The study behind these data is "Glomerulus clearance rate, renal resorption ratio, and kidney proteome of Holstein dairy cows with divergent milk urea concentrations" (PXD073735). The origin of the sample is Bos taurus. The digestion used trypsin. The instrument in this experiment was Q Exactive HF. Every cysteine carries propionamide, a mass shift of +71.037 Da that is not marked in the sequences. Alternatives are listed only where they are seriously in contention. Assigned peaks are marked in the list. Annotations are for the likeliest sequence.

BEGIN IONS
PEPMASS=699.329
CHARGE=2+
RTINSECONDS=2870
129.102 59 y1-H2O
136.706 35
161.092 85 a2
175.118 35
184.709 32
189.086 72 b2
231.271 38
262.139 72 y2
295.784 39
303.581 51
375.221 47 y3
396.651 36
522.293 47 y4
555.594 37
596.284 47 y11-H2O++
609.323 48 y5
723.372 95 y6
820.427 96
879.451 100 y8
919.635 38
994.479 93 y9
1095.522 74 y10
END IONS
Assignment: TSNTDGVNSFLDK 99%
Modified residues: none
Molecular formula: C58H92N16O24
Explained intensity: 66%
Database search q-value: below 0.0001